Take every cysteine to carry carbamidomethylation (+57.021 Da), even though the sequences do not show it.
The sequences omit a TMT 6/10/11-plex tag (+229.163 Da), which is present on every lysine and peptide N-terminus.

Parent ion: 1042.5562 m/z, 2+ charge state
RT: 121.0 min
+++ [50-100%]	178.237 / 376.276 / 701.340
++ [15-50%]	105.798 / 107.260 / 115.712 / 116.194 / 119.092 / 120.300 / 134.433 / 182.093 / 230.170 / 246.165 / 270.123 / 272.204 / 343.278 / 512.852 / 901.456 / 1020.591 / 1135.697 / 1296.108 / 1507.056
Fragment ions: [(376.276, "y1"), (701.340, "b6"), (1020.591, "y7"), (901.456, "b8"), (230.170, "whole tag")]
Proposed sequence: GGGQGDSLYPVGYLDK
Confidence in the match: 0.90
Theoretical neutral mass: 2083.0992 Da
Share of listed intensity explained: 32%
Cleavages seen: 4 of 15
Protein: ER membrane protein complex subunit 4 (EMC4, A0ABI7Z673)
Location: 35-50
Organism: Felis catus
Residues whose order the peaks leave open: G1-D6, S7-L8, P10-D15

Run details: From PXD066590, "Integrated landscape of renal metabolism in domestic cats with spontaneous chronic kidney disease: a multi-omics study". Sample: Felis catus. Recorded for this sample: material: kidney cortex. The protease used was trypsin. Tandem mass spectra were obtained on Orbitrap Fusion Lumos.